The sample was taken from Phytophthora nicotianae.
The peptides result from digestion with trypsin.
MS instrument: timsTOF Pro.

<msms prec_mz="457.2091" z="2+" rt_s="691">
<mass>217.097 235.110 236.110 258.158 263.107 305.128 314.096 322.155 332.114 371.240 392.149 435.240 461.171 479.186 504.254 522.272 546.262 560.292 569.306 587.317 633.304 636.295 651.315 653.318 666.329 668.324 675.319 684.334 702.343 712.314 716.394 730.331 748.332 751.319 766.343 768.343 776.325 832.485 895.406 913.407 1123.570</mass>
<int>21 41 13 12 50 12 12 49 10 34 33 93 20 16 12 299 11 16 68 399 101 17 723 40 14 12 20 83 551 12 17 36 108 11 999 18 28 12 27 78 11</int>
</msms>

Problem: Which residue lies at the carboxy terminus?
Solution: Arginine, R.

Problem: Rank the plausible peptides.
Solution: FDESIM[Oxidation]R
Probability correct: 0.99
Close rivals: none

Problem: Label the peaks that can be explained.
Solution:
766.343 y6
651.315 y5
702.343 y6-CH4SO
587.317 y5-CH4SO
522.272 y4
748.332 y6-H2O
633.304 y5-H2O
435.240 y3
913.407 p
263.107 b2
322.155 y2
235.110 a2
371.240 y3-CH4SO
392.149 b3
461.171 b4-H2O
305.128 y2-NH3
258.158 y2-CH4SO

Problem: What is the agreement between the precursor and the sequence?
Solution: We calculate m/z 457.2078, so the error is +2.8 ppm.

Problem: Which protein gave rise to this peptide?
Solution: H-or Na-translocating F-type (AM587_10006155, A0A0W8C574), residues 138 to 144; number of other genes with the same peptide: 2.

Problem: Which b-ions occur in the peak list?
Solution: b2 and b3.